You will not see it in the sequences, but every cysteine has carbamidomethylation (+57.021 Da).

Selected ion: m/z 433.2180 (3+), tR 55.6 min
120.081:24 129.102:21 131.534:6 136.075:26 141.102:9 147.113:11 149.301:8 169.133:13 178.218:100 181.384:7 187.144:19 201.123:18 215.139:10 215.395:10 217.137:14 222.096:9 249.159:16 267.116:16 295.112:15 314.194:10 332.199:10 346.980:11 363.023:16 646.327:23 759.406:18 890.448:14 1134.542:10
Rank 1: MYLMLDNK[GG]R, firm, 99%
PTMs: a diglycine remnant of ubiquitin on K8
Bonds covered: 4 of 8
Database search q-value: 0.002
Order taken from the database: M1-Y2, D6-R9
Fragment assignments: [(136.075, "immonium Y"), (267.116, "a2+"), (295.112, "b2+"), (646.327, "y4+"), (759.406, "y5+"), (890.448, "y6+")]

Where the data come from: The material is from Homo sapiens. Sample conditions: strain: HEK293T; material: cells; extract: K-ε-GG ubiquitin remnant peptide enrichment. Proteins were cut into peptides with trypsin. Data were collected with HCD fragmentation on Orbitrap Fusion Lumos.